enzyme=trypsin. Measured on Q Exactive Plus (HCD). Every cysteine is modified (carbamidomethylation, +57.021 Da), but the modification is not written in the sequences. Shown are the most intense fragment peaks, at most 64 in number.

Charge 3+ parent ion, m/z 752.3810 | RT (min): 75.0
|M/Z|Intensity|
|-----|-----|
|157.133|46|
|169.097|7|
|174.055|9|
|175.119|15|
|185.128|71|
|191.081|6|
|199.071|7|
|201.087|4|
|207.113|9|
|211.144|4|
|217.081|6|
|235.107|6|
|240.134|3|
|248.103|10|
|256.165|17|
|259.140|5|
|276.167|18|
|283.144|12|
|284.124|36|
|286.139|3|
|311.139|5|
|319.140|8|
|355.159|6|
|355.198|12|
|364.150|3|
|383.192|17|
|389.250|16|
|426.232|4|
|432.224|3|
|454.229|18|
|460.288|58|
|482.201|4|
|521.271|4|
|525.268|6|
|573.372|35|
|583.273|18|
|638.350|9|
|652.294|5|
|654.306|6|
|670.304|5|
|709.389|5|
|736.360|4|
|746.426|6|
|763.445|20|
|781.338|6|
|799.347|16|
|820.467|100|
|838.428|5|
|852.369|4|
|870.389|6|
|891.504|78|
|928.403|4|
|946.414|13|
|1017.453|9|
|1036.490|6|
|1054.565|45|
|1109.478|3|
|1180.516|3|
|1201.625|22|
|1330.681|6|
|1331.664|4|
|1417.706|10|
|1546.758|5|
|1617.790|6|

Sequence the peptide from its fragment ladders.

Precursor m/z 752.3810, charge 3+, neutral mass 2254.121 Da.

The y ladder begins at 19.018 (water plus a proton) and is read from the C-terminus:
y1 175.119: +156.101 = R
y2 276.167: +101.048 = T
y3 389.250: +113.083 = L/I
y4 460.288: +71.038 = A
y5 573.372: +113.084 = L/I
y6 763.445: +190.073 = W(+3.99)
y7 820.467: +57.022 = G
y8 891.504: +71.037 = A
y9 1054.565: +163.061 = Y
y10 1201.625: +147.060 = F
y11 1330.681: +129.056 = E
y12 1417.706: +87.025 = S
y13 1546.758: +129.052 = E
y14 1617.790: +71.032 = A
Between the last y ion and the whole peptide (MH+): 637.34 = a gap, left open

b series, N-terminal end first, starting from the mass of a proton (1.007):
b2 185.128: +184.121 = a gap (could be A + L/I, in either order)
b3 256.165: +71.037 = A
b ion 638.350: +382.185 = a gap, left open
b ion 709.389: +71.039 = A
b ion 838.428: +129.039 = E

So far the sequence reads (184.121 Da)A(382.185 Da)AESEFYAGW[Trp->Kynurenin]LALTR, with masses in place of the unread parts. L is written for L/I.

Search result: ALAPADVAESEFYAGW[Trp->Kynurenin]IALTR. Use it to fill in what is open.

184.121 Da is AL, whose residues add up to 184.121.
382.185 Da is PADV, whose residues add up to 382.185.
The peptide's calculated mass is 2254.127 Da.

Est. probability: 0.90
Fragment ions:
157.133	a2
169.097	internal AP
175.119	y1
185.128	b2
199.071	internal ES-H2O
201.087	internal AE
207.113	internal YA-CO
217.081	internal ES
235.107	internal YA
240.134	internal APA
248.103	internal GW[Trp->Kynurenin]
256.165	b3
259.140	y2-NH3
276.167	y2
283.144	internal FY-CO
284.124	internal PAD
286.139	internal ADV
311.139	internal FY
319.140	internal AGW[Trp->Kynurenin]
355.159	internal APAD
364.150	internal SEF
383.192	internal PADV
389.250	y3
432.224	internal AGW[Trp->Kynurenin]I
454.229	internal PADVA
460.288	y4
482.201	internal YAGW[Trp->Kynurenin]
521.271	b6-H2O
573.372	y5
583.273	internal PADVAE
638.350	b7
709.389	b8
746.426	y6-NH3
763.445	y6
820.467	y7
838.428	b9
891.504	y8
1036.490	b11-H2O
1054.565	y9
1201.625	y10
1330.681	y11
1417.706	y12
1546.758	y13
1617.790	y14